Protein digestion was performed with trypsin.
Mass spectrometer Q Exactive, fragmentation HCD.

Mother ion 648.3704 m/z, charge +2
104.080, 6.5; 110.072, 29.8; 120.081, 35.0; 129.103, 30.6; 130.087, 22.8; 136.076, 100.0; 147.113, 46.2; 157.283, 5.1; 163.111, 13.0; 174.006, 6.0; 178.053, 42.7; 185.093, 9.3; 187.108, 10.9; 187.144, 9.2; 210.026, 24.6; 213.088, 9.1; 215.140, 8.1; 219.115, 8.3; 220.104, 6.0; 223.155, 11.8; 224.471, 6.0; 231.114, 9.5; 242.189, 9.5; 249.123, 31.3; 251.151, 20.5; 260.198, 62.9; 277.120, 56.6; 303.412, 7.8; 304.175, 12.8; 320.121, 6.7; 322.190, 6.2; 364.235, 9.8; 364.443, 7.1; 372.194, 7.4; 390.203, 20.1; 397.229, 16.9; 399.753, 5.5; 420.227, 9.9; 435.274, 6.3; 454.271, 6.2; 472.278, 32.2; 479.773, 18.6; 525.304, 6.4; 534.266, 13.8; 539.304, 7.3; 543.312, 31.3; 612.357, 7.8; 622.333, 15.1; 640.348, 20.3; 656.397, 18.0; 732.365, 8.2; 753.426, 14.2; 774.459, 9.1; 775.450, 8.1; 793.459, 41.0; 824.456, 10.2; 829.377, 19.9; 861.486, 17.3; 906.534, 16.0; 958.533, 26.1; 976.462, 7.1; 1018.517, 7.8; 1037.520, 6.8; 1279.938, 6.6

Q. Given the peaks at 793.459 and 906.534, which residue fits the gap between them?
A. The gap is 113.075, which matches leucine or isoleucine (L/I), residue mass 113.084.

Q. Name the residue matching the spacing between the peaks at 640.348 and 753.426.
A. A difference of 113.078 is observed; it matches leucine or isoleucine (L/I), residue mass 113.084.

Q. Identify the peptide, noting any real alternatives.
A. EFLIHIAPDLK
Est. probability: 0.99
Runners-up: -

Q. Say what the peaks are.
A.
ion	m/z
y1+	147.113
y2+	260.198
y4+	472.278
y5+	543.312
y6+	656.397
y7+	793.459
y7++	397.229
y8+	906.534
b2+	277.120
b3+	390.203
b5+	640.348
b6+	753.426
b7+	824.456
y1-H2O+	129.103
y1-NH3+	130.087
y4-H2O+	454.271
y5-H2O+	525.304
y7-H2O+	775.450
b3-H2O+	372.194
b5-H2O+	622.333
b9-H2O+	1018.517
a2+	249.123
internal PD-CO	185.093
internal PD	213.088
internal IH-CO	223.155
internal IH	251.151
internal HIA	322.190
internal LIH	364.235
internal IHIA	435.274
immonium H	110.072
immonium F	120.081

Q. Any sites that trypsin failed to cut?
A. Missed cleavages: none.

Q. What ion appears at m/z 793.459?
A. The ion observed at m/z 793.459 is y7+. It represents the last 7 residues (HIAPDLK), charge 1+.

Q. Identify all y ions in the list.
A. y1, y2, y4, y5, y6, y7 and y8.